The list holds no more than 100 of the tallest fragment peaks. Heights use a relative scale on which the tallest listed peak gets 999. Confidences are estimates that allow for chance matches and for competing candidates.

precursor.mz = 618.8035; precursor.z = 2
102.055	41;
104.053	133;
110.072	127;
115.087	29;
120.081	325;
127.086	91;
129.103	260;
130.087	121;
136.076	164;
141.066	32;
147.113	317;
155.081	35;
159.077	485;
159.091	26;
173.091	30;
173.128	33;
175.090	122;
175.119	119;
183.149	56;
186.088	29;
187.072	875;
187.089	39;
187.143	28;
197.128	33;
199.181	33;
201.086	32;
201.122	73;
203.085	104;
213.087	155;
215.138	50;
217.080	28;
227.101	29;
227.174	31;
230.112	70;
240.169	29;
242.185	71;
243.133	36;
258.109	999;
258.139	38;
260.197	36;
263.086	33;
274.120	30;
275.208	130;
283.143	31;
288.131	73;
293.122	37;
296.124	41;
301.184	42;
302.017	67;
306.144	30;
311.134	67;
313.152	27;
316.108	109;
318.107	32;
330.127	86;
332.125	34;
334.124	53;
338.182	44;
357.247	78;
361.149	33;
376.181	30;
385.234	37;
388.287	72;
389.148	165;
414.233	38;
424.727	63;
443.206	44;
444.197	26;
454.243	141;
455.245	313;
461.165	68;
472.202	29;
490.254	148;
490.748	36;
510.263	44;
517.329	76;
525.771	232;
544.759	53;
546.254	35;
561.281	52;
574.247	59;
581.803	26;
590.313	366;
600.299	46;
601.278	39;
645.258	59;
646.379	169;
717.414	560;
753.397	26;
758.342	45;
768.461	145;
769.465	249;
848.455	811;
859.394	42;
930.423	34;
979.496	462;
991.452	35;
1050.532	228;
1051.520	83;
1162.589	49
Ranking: {"DAAMMAEELKK": "99%"}
PTMs: none
Error: +2.8 ppm
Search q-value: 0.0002
Neutral mass: 1235.592 Da
Specificity: one end was not made by the enzyme
Residues the ladder does not order: D1-A2, E8-L9
What each peak is:
258.11  b3
187.07  b2
848.46  y7
717.41  y6
159.08  a2
979.50  y8
147.11  y1
129.10  y1-H2O
525.77  y9++
1050.53  y9
646.38  y5
389.15  b4
490.25  y8++
104.05  imm. M
275.21  y2
175.09  AM-CO internal
130.09  y1-NH3
203.09  AM internal
330.13  AEE internal
517.33  y4
242.19  LK internal
230.11  a3
424.73  y7++
334.12  AMM internal
215.14  EL-CO internal
102.06  imm. E
243.13  EL internal
332.13  MAE internal
263.09  MM internal
201.09  AE internal
274.12  AAM internal
173.09  AE-CO internal

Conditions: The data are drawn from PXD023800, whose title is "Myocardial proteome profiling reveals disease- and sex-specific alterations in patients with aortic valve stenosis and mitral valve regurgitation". The sample analysed here came from Homo sapiens. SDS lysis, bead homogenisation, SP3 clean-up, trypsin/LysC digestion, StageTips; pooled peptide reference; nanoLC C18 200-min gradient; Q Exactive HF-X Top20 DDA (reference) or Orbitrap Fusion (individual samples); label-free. Sample conditions: run type: pooled QC; method: Q Exactive HF-X, label-free data-dependent acquisition, unfractionated. Protease: trypsin. Note that fragmentation was by HCD.